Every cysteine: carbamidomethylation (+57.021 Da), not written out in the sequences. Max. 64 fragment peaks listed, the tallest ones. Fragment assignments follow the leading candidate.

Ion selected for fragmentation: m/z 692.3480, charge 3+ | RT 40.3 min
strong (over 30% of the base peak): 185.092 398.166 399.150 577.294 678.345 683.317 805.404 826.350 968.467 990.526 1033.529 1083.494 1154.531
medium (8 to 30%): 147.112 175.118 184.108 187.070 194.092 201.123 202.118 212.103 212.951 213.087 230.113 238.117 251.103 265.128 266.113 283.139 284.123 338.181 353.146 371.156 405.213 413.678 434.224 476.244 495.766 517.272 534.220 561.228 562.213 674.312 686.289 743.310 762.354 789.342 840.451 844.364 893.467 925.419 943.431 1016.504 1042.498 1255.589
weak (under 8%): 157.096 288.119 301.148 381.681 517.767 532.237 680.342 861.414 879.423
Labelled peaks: 147.112 = y1+ | 288.119 = int SAE | 413.678 = b8-H2O++ | 434.224 = y4+ | 517.272 = y9++ | 532.237 = int PFSAE | 678.345 = y6+ | 686.289 = b6+ | 743.310 = b7+ | 826.350 = b8-H2O+ | 844.364 = b8+ | 925.419 = b9-H2O+ | 943.431 = b9+ | 1016.504 = y9-NH3+ | 1033.529 = y9+ | 1042.498 = b10+
Rank 1: M[Oxidation]ATHTQGTVVPSK[Carbamyl]PFSAEK
Estimated probability: 30%
Other possibilities: MATH[Oxidation]TQGTVVPSK[Carbamyl]PFSAEK - 5%

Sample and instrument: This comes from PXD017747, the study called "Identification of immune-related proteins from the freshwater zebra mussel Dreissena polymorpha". Biological source: Dreissena polymorpha. Digestion was done with trypsin. The mass spectrometer used for acquisition was Q Exactive HF.